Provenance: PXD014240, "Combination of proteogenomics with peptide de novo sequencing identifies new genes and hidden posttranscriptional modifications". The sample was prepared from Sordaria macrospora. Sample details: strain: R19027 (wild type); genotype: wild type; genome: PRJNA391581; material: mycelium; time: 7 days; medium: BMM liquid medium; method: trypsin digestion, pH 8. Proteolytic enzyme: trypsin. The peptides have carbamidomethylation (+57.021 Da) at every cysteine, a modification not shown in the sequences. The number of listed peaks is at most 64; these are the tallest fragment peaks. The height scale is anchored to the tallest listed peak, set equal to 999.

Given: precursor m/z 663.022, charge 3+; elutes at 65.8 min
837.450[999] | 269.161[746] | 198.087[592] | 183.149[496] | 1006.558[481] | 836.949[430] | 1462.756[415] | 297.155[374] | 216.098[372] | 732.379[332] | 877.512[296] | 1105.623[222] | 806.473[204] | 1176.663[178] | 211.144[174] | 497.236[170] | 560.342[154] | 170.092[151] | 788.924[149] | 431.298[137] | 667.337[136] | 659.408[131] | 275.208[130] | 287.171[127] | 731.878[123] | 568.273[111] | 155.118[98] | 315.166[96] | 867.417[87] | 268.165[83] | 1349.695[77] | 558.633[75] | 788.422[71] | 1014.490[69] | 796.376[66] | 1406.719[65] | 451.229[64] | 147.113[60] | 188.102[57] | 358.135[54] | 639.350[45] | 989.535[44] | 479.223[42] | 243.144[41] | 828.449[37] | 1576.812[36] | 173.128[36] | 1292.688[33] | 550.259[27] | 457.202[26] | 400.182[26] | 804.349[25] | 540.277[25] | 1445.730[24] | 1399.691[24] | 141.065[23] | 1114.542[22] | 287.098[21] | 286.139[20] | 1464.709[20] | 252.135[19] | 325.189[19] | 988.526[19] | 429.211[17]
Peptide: GGTVPLGGGDAVEAFVEGVKK [confident]
Mods: none
Molecular formula: C88H143N23O29
Explained intensity: 60%
Bonds covered: 15 of 20
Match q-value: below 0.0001
Taxon: Sordaria macrospora
Residues the ladder does not order: G1-T3, G9-D10, G18-V19
Annotation:
y1+: 147.113
int PL-CO: 183.149
a3+: 188.102
b3-H2O+: 198.087
int PL: 211.144
b3+: 216.098
int PLG: 268.165
y2+: 275.208
int DAV: 286.139
int GGGD: 287.098
a4+: 287.171
b4-H2O+: 297.155
b4+: 315.166
int PLGG: 325.189
y4+: 431.298
int PLGGGD: 497.236
y5+: 560.342
b8+: 639.350
y6+: 659.408
y15++: 731.878
y16++: 788.422
y7+: 806.473
y17++: 836.949
y8+: 877.512
y9-NH3+: 989.535
y9+: 1006.558
y10+: 1105.623
y11+: 1176.663
y15-NH3+: 1445.730
y15+: 1462.756